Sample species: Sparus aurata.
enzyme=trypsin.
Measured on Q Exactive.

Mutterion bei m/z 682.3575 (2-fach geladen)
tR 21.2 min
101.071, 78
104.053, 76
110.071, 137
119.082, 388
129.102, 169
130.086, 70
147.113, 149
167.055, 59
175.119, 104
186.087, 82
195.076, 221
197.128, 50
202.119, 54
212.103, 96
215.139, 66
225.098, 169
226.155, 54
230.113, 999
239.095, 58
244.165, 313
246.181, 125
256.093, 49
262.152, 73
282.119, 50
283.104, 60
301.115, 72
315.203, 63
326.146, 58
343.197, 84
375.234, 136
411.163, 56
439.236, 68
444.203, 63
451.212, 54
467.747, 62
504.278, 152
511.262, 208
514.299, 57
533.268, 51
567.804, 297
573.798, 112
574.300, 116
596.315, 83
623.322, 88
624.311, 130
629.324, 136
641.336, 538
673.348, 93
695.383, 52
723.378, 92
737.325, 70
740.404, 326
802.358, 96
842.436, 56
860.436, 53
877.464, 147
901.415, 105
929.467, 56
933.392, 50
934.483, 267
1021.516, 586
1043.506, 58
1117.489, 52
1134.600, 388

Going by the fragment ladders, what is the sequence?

Precursor m/z 682.3575 at 2+ works out to 1362.700 Da neutral mass.

We read the y series from the C-terminus, starting from water plus a proton (19.018):
y1 175.119: +156.101 = R
y2 262.152: +87.033 = S
y3 375.234: +113.082 = L/I
y4 504.278: +129.044 = E
y5 641.336: +137.058 = H
y6 740.404: +99.068 = V
y7 877.464: +137.060 = H
y8 934.483: +57.019 = G
y9 1021.516: +87.033 = S
y10 1134.600: +113.084 = L/I
Interval from the last y ion to the full peptide (MH+): 229.11 = a gap that fits Q + T (order open)

Take a proton (1.007) as the start and read the b series from the N-terminus:
b2 230.113: +229.106 = a gap that fits Q + T (order open)
b3 343.197: +113.084 = L/I
b ion 624.311: +281.114 = a gap, left open
b ion 723.378: +99.067 = V
b ion 860.436: +137.058 = H

Together the steps give <229.106>LSGHVHELSR, with each open stretch written as its mass. Mass does not tell L from I, so L stands for either.

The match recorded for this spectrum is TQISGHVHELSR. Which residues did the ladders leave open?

TQ weighs 229.106, for the gap of 229.106.
The whole peptide comes to 1362.700 Da, against 1362.700 measured.

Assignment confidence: 0.99
Labelled peaks: 175.119 y_1, 262.152 y_2, 375.234 y_3, 504.278 y_4, 641.336 y_5, 740.404 y_6, 877.464 y_7, 439.236 y_7^2, 934.483 y_8, 467.747 y_8^2, 1021.516 y_9, 511.262 y_9^2, 1134.600 y_10, 567.804 y_10^2, 230.113 b_2, 343.197 b_3, 624.311 b_6, 723.378 b_7, 860.436 b_8, 623.322 y_5-18, 212.103 b_2-18, 202.119 a_2, 315.203 a_3, 596.315 a_6, 695.383 a_7, 673.348 parent-18^2, 282.119 SGH internal, 101.071 immonium Q, 110.071 immonium H
Another precursor seems to contribute: SHTGGSMDGTANSNVDQAAPK/3 at m/z 682.30, with 147.113 y_1, 225.098 b_2, 244.165 y_2, 326.146 b_3, 514.299 y_5, 629.324 y_6, 842.436 y_8, 929.467 y_9, 1043.506 y_10